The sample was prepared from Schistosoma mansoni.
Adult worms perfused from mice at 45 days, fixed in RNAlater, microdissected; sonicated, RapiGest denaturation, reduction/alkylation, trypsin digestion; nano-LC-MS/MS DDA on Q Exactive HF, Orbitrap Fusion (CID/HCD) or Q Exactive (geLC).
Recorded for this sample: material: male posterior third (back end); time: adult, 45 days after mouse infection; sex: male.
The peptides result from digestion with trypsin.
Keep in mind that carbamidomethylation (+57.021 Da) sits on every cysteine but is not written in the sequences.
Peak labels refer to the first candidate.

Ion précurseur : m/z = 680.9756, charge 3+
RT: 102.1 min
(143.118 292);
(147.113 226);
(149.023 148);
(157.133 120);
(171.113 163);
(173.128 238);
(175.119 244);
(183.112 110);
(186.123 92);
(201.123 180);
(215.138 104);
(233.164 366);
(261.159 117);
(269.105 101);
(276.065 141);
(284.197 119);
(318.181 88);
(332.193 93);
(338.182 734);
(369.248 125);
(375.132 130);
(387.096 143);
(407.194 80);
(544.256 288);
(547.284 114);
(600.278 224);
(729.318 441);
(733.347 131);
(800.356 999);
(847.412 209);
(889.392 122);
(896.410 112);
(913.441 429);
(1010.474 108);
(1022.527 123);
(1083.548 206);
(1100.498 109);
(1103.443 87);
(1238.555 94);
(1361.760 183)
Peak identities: y1 = 147.113, a2 = 173.128, b2-H2O = 183.112, b2 = 201.123, y3 = 407.194, y4 = 544.256, y7 = 847.412, y8 = 1010.474, y10 = 1238.555
Shortlist: {"VTECDVVNNYGFVHMEK": "90%"}
Elemental formula: C88H133N23O29S2 | Protein match: Putative rna binding motif protein 4,lark (G4V7B4) | Residues: 28-44 | Protein's organism: Schistosoma mansoni | Measured neutral mass: 2039.905 Da